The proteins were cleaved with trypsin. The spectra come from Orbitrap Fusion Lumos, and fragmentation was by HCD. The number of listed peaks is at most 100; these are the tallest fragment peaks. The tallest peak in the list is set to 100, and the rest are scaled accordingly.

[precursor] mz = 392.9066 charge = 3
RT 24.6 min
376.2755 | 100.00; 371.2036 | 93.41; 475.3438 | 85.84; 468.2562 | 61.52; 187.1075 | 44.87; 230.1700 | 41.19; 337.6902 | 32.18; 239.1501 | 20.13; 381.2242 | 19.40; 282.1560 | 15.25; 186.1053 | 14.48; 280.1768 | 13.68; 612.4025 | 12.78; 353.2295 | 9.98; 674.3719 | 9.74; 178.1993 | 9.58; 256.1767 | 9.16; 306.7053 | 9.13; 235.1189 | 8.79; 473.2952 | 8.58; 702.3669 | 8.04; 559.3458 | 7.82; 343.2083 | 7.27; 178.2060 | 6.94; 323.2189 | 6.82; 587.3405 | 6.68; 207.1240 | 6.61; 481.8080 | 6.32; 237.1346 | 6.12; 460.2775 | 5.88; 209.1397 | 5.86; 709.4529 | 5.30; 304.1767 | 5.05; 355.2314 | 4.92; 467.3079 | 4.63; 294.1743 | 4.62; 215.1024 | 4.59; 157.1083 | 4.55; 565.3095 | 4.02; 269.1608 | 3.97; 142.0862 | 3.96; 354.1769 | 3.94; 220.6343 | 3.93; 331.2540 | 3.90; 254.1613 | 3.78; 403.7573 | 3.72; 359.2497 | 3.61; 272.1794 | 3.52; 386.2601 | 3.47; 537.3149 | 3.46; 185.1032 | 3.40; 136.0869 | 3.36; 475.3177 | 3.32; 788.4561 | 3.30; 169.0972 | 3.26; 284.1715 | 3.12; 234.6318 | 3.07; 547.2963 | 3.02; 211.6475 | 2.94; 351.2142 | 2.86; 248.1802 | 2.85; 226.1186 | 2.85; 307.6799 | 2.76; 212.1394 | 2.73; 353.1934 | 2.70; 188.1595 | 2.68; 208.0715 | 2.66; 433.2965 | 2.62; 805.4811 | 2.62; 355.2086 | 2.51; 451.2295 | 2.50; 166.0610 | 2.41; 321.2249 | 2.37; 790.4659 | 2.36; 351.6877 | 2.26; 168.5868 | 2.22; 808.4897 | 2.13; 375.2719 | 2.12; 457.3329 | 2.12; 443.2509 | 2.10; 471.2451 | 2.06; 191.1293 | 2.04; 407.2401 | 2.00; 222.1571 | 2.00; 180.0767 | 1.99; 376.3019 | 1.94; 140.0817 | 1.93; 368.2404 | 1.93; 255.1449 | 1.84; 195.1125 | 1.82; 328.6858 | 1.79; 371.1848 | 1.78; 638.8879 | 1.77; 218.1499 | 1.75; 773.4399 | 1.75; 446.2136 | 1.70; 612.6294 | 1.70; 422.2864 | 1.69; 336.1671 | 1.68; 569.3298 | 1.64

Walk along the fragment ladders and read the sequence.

The 3+ precursor at m/z 392.9066 corresponds to a neutral mass of 1175.698 Da.

The y series is read from the C-terminus and starts from water plus a proton (19.018):
y1 376.2755: +357.2577 = K(+229.16)
y2 475.3438: +99.0683 = V
y3 612.4025: +137.0587 = H
y4 709.4529: +97.0504 = P
How far from the last y ion to MH+? 467.25 = an unassigned stretch

b ions: N-terminus first, starting mass one proton (1.007):
b2 215.1024: +214.0951 = possibly D + V
b3 371.2036: +156.1012 = R
b4 468.2562: +97.0526 = P
b5 565.3095: +97.0533 = P
b6 702.3669: +137.0574 = H
What remains between the final b ion and the whole peptide (MH+, less water)? 456.33 = possibly K(+229.16) + V

Putting the steps together: [214.0951 Da]RPPHVK[TMT6plex]. This is not a full sequence.

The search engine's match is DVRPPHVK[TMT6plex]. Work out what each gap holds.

DV weighs 214.095, for the gap of 214.0951.
Total: 1175.698 Da calculated, 1175.698 Da from the precursor.

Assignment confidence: 99%
Matched peaks:
y1	376.28
y2	475.34
y3	612.40
y3^2	306.71
y4	709.45
y4^2	355.23
y5^2	403.76
y6^2	481.81
b2	215.10
b3	371.20
b3^2	186.11
b4	468.26
b4^2	234.63
b5	565.31
b6	702.37
b6^2	351.69
y1-17	359.25
y2-18	457.33
y6-17^2	473.30
b3-18	353.19
b3-17	354.18
b4-17	451.23
b4-17^2	226.12
b5-18	547.30
a2	187.11
a3	343.21
a5	537.31
a6	674.37
int. PP	195.11
int. PH-28	207.12
int. HV-28	209.14
int. PH	235.12
int. HV	237.13
int. RP	254.16
int. VR	256.18
int. RPP	351.21
int. VRP	353.23
intact tag	230.17